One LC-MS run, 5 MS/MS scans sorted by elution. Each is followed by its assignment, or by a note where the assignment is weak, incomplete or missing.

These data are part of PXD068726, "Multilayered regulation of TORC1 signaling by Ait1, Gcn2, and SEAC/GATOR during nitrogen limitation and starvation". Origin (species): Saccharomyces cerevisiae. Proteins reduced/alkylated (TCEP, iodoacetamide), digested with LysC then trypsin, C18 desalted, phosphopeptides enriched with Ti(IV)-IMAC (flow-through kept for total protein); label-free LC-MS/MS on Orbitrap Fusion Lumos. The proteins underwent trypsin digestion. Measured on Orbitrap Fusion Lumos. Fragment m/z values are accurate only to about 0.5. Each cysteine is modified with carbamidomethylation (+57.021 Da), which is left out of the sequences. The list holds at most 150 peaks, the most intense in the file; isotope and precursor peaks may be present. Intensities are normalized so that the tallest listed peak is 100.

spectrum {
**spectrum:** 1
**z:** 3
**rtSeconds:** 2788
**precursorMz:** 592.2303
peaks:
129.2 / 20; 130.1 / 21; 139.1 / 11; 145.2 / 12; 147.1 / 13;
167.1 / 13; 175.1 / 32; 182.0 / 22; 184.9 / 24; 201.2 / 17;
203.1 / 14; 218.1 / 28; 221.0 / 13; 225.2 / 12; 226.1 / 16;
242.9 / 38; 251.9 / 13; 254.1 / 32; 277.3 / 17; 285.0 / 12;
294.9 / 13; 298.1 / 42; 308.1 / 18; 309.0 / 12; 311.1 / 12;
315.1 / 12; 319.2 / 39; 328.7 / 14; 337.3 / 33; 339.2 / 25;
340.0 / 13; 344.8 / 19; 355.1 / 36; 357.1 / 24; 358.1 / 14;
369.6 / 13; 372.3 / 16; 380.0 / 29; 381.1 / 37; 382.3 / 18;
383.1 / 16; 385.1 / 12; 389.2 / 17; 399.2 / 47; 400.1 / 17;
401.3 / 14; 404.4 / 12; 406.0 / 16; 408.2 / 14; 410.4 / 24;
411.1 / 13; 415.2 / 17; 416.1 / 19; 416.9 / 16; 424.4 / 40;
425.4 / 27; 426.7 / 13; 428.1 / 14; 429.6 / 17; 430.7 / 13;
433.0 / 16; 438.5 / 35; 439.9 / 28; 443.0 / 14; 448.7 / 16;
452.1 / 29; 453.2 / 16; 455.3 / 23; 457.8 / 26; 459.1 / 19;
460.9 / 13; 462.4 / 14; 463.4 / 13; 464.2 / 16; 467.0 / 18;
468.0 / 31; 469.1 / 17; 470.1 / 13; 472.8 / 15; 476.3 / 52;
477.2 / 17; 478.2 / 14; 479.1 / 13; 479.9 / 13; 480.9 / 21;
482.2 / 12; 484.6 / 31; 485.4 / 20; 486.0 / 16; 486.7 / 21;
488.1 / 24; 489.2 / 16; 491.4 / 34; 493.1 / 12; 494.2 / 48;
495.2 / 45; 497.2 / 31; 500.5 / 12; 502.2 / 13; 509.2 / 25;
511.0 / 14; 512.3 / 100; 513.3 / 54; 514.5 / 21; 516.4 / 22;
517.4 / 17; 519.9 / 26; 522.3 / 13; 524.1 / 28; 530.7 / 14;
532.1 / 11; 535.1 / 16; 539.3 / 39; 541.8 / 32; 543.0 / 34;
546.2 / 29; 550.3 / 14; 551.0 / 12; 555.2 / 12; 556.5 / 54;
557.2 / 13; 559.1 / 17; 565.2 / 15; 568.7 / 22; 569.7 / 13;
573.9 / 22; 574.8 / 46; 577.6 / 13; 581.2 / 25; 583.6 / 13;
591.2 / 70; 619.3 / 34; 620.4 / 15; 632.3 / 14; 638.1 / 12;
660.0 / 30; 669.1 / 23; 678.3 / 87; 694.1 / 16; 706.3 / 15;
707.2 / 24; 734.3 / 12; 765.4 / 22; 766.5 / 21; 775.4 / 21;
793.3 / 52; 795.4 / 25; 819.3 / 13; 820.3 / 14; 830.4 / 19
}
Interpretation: HCTISS(ph)DTDSDSGNAK
Reliability: 55%
Lower-ranked matches: HCTIS(ph)SDTDSDSGNAK (30%); HCTISSDT(ph)DSDSGNAK (10%)
The doubt is over which residue is modified.
Matched peaks (top candidate):
y1 147.1
y2 218.1
b2 298.1
y4 389.2
b3 399.2
b3 M+1 400.1
y5 476.3
y5 M+1 477.2
b4-H2O 494.2
b4 512.3
b5-H2O 581.2
y12^2 632.3
y7 678.3
y8 793.3
y15^2 819.3

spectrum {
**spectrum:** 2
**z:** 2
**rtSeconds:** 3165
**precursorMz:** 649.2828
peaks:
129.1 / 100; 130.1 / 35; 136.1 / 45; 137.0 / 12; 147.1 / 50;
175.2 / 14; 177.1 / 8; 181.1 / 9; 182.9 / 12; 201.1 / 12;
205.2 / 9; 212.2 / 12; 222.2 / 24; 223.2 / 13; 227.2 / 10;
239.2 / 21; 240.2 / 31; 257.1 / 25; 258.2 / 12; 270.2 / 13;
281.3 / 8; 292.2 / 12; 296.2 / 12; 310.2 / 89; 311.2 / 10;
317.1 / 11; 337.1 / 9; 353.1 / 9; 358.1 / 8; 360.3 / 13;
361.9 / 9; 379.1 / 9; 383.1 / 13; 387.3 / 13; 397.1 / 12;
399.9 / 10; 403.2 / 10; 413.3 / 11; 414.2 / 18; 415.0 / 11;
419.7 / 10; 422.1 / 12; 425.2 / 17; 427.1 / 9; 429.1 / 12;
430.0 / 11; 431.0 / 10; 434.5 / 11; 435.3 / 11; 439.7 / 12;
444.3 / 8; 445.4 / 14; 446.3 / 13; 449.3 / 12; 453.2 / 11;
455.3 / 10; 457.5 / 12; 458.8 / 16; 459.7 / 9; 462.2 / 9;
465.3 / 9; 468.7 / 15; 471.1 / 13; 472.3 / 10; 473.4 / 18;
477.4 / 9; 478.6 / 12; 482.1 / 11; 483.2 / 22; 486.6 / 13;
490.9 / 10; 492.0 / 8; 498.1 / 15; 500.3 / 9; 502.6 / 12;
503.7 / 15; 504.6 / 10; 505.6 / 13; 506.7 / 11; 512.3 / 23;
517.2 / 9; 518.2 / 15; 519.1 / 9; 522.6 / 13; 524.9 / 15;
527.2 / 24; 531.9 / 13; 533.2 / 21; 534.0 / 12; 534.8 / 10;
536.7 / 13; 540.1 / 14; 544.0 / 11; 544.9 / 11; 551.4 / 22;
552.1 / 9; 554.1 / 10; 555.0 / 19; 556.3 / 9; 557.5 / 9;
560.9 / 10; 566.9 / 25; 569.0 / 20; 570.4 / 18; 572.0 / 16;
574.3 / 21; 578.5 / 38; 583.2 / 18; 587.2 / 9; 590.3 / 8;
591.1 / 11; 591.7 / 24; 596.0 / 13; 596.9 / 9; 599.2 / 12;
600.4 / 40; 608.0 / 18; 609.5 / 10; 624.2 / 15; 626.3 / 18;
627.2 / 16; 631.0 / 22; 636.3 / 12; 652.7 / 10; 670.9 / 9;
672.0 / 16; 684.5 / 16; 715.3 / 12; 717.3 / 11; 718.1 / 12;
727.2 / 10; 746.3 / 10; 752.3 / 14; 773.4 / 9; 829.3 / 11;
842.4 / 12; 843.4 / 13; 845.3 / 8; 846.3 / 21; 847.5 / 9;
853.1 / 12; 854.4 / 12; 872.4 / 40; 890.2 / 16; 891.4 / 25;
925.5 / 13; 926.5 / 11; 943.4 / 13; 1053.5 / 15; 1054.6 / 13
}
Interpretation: KQTS(ph)FSNDYK
Reliability: 40%
Lower-ranked matches: KQT(ph)SFSNDYK (35%); KQTSFS(ph)NDYK (20%)
The doubt is over which residue is modified.
Matched peaks (top candidate):
y1-H2O 129.1
imm(Y) 136.1
y1 147.1
b2-H2O 239.2
b2-NH3 240.2
b2 257.1
y2 310.2
b3 358.1
y3 425.2
b4-H3PO4 427.1
b5-H3PO4 574.3
p-H3PO4^2 600.4
y5 626.3
y6 773.4
y8-H3PO4 943.4
b9-H3PO4 1053.5

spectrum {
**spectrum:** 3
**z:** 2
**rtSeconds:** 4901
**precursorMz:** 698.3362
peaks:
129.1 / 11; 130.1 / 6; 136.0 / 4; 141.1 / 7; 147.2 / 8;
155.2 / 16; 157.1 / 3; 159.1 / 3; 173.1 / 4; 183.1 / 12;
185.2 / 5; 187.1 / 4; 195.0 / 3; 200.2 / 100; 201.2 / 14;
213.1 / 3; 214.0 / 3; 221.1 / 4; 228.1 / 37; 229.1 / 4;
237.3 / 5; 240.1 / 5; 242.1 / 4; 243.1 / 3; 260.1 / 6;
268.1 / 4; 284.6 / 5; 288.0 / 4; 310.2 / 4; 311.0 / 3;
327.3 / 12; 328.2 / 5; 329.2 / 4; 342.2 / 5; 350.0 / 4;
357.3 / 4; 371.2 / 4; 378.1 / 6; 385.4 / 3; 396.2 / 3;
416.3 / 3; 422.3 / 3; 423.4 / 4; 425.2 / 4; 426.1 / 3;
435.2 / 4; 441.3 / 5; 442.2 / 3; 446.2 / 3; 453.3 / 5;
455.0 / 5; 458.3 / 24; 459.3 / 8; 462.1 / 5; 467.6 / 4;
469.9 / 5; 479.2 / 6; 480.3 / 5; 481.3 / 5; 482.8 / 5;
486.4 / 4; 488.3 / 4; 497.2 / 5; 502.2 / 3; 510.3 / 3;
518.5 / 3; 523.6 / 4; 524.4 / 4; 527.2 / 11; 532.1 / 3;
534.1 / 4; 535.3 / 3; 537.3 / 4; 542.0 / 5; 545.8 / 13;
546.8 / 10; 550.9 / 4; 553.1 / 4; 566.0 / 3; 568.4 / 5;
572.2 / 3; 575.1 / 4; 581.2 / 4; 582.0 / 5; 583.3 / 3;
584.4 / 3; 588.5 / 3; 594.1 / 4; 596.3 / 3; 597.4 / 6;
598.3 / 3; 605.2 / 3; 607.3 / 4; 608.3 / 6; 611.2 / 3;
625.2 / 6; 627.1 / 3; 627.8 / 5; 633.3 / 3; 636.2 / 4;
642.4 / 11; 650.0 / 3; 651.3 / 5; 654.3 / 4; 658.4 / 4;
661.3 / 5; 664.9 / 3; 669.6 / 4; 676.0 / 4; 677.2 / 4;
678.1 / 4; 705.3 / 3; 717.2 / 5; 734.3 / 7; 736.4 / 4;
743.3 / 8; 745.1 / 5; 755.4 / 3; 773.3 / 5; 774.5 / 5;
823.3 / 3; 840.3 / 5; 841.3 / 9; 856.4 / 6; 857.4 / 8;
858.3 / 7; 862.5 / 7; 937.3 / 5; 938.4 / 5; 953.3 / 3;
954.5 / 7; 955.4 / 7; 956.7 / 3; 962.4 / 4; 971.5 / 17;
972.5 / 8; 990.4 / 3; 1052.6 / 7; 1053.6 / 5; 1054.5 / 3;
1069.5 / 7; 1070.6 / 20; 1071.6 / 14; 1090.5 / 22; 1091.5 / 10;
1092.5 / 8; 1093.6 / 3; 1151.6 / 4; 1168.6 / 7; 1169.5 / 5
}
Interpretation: NIVNNTDS(ph)PTLK
Reliability: 95%
Lower-ranked matches: nothing close
Precursor mass error: +9.7 ppm
Bonds covered: 8 of 11
Matched peaks:
y1-H2O 129.1
y1 147.2
a2 200.2
b2 228.1
y2 260.1
b3-NH3 310.2
b3 327.3
y4 458.3
y4 M+1 459.3
a5 or y5-H3PO4 527.2
b5-H2O 537.3
y5 625.2
y6-H3PO4 642.4
y7 841.3
y8-H3PO4 857.4
y8 955.4
y9-H3PO4 971.5
y9-H3PO4 M+1 972.5
y9 1069.5
y10-H3PO4 1070.6
y10-H3PO4 M+1 1071.6

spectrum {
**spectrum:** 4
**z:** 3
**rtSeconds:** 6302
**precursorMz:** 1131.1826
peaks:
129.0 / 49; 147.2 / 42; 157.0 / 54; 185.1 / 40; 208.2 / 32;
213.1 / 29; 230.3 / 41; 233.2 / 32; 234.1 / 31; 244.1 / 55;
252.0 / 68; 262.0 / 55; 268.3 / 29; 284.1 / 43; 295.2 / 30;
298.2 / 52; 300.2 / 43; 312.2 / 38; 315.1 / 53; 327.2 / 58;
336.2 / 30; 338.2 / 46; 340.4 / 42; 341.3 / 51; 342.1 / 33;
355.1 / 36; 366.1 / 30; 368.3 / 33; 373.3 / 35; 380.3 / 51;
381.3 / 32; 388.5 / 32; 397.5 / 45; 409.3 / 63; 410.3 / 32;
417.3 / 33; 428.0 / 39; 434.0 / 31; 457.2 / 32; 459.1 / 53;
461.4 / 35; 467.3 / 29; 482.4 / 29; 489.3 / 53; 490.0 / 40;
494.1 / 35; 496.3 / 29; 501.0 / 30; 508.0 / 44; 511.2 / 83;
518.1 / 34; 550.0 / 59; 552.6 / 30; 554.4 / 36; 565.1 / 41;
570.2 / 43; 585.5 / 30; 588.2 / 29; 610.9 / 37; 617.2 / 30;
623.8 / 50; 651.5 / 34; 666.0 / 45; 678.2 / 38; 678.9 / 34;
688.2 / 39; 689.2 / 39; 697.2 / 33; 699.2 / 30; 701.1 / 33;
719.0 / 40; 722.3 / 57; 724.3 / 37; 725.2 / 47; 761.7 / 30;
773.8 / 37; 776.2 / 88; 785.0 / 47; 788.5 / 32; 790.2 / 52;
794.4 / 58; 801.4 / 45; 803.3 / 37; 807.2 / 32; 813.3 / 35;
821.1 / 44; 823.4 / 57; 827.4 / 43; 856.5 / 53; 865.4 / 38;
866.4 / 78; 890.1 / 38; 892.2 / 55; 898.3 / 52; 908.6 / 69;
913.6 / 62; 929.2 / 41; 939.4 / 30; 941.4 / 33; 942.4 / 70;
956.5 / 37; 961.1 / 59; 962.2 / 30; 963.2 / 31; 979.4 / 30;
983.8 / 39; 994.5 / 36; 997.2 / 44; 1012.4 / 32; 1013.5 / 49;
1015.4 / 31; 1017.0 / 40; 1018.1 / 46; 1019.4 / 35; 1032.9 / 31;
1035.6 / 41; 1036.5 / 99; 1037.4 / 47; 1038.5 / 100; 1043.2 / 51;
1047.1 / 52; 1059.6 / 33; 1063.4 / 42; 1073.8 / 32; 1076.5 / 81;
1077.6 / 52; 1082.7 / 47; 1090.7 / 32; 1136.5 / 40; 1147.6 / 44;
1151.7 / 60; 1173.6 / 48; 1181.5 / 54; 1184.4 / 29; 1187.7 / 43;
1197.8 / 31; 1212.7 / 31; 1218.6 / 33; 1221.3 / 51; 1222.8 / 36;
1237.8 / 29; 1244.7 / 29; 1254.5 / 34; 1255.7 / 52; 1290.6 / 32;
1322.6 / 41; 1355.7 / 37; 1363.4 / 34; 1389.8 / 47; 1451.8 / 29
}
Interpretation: NHQQQSAIELSEASENAET(ph)PAPLTLENM(ox)DK
Reliability: 40%
Lower-ranked matches: NHQQQSAIELS(ph)EASENAETPAPLTLENM(ox)DK (35%); NHQQQSAIELSEAS(ph)ENAETPAPLTLENM(ox)DK (10%); NHQQQS(ph)AIELSEASENAETPAPLTLENM(ox)DK (5%)
The doubt is over which residue is modified.
Matched peaks (top candidate):
y1 147.2
b2 252.0
b3 380.3
y3 409.3
b7 794.4
y7 866.4
y8 979.4
b18^2 983.8
b9 1036.5
b9 M+1 1037.4
y9 1076.5
y9 M+1 1077.6
y10 1147.6
y11 1244.7

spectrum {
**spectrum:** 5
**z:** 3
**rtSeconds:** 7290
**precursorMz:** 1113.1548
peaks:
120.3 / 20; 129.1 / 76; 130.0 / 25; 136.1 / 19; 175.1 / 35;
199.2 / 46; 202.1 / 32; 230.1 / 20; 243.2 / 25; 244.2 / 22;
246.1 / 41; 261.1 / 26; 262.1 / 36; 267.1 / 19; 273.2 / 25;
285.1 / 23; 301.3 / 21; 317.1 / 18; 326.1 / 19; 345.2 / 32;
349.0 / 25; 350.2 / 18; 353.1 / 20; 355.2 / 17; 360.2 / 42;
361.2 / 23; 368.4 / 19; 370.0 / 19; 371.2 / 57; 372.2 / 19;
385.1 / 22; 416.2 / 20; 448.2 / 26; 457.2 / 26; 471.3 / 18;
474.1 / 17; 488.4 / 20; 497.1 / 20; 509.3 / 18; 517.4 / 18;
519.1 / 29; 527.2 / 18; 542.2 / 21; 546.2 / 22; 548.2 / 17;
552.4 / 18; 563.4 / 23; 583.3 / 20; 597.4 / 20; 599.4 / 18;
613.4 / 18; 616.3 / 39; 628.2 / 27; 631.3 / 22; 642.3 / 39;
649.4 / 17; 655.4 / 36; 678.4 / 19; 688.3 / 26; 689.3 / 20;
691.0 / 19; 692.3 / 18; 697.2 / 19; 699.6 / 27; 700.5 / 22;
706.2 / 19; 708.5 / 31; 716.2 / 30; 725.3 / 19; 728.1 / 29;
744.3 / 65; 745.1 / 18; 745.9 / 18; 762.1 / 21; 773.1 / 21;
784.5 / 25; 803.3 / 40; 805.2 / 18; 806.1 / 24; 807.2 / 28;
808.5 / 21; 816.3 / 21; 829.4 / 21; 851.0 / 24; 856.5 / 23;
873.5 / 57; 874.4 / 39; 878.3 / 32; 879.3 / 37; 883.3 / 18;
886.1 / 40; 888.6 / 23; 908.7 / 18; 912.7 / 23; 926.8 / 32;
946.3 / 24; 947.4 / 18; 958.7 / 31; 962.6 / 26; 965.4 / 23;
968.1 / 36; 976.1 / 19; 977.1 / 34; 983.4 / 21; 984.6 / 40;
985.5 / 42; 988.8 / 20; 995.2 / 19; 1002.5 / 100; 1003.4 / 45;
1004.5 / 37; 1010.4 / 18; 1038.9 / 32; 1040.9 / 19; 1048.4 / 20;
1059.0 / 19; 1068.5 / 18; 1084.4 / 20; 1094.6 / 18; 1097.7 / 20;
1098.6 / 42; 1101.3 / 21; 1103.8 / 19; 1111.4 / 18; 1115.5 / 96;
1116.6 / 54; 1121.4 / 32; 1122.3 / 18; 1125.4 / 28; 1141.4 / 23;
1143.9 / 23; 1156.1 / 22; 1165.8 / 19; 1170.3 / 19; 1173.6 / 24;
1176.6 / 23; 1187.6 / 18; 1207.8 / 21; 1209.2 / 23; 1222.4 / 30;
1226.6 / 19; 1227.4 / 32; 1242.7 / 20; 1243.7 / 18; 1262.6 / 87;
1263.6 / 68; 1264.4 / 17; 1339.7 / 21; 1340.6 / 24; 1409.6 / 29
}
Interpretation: MNVAYHST(ph)NELSNDASNFFLEEQQQGQR
Reliability: 45%
Lower-ranked matches: MNVAYHS(ph)TNELSNDASNFFLEEQQQGQR (30%); MNVAY(ph)HSTNELSNDASNFFLEEQQQGQR (15%); MNVAYHSTNELS(ph)NDASNFFLEEQQQGQR (5%)
The doubt is over which residue is modified.
Matched peaks (top candidate):
imm(F) 120.3
imm(Y) 136.1
y1 175.1
b2 246.1
a3 317.1
b3 345.2
y3 360.2
b4 416.2
y4 488.4
y5 616.3
b6 716.2
y6 744.3
b7 803.3
y7 873.5
y7 M+1 874.4
y8 1002.5
y8 M+1 1003.4
b18^2 1038.9
y9 1115.5
y9 M+1 1116.6
b10 1227.4
y10 1262.6
y10 M+1 1263.6
b11 1340.6
y11 1409.6